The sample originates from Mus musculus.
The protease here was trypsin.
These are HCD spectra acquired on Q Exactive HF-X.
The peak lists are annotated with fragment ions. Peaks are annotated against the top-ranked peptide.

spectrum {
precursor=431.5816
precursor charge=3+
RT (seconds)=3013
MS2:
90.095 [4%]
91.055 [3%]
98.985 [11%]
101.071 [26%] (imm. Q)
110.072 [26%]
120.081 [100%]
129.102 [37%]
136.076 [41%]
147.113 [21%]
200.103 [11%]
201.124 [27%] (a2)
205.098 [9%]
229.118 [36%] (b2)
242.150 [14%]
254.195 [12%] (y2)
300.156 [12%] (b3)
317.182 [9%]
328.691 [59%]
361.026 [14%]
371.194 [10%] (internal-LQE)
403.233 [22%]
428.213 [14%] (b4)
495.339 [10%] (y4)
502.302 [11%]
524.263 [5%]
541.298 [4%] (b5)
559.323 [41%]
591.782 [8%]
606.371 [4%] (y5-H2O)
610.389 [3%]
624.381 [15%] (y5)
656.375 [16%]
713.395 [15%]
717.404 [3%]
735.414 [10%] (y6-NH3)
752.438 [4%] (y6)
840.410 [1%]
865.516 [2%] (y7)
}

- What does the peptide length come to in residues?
  Its length is 11 residues.

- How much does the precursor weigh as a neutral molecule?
  1291.723 Da, which is the difference m/z − 1.00728 multiplied by 3.

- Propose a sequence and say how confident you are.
  VEAQLQELQVK[Label:13C(6)15N(2)]
Confidence: 99%

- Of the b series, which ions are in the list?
  b2, b3, b4 and b5.

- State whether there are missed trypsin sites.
  None.